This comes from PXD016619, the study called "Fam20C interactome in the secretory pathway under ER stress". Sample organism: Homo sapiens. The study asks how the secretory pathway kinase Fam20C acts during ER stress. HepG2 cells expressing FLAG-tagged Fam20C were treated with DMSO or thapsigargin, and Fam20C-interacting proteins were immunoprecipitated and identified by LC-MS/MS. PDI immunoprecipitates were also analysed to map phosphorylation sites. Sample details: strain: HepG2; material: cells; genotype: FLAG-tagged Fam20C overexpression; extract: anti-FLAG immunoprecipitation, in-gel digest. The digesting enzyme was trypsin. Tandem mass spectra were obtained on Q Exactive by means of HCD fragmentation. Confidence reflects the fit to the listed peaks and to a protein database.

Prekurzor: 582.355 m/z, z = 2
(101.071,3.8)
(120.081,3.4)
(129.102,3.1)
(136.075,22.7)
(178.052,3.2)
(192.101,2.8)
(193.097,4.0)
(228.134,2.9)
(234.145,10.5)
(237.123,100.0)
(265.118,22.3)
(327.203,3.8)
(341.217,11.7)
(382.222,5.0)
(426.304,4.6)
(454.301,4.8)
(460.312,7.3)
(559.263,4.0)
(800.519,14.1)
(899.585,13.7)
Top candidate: TYVGGILLLSK
Chance of being right: 0.90
Mods: none | Formula: C55H94N12O15 | Theoretical neutral mass: 1162.6962 Da | Matched intensity: 86% | Bond coverage: 4 of 10 | Protein's organism: Homo sapiens
Identified fragments:
237.123,a2
136.075,imm Y
265.118,b2
800.519,y8
899.585,y9
341.217,int. GGIL
234.145,y2
460.312,y4
327.203,int. VGGI
129.102,y1-H2O
228.134,int. GGI